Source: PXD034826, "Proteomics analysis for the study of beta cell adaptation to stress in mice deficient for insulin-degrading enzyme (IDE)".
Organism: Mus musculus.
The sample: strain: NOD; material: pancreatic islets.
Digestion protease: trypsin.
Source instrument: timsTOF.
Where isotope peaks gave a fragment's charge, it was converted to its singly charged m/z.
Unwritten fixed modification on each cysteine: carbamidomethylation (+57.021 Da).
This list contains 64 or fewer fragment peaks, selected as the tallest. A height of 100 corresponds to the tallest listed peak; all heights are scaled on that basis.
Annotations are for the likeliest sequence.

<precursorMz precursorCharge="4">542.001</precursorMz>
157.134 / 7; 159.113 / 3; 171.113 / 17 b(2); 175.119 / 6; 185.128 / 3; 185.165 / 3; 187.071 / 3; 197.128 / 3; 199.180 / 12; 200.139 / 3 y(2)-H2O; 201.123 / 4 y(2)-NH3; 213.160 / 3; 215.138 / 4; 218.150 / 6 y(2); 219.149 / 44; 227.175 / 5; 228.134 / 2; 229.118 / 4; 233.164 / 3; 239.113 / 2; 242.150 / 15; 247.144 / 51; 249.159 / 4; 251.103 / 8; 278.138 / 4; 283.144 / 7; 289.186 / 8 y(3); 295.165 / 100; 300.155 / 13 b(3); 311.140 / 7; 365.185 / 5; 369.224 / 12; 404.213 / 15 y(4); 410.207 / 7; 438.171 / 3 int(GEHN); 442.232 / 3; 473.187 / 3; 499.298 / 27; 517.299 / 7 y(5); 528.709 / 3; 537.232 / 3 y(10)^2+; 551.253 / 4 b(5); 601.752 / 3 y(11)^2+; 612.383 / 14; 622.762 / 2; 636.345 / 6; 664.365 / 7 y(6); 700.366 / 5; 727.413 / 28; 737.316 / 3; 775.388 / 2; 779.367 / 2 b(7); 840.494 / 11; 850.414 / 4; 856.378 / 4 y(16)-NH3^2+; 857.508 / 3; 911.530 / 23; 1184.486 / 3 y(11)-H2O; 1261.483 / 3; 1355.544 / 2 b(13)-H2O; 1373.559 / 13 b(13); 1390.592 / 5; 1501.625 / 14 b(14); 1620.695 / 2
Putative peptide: LGEHNIDALEGGEQFIDAAK + a calcium ion in place of two protons (+37.947 Da) (site open)
Certainty: 0.90
Alternatives: -
Source protein: trypsin (Prss3b, Q9CPN9); Protein positions: 74-93; Taxon: Mus musculus; Neutral mass: 2163.975 Da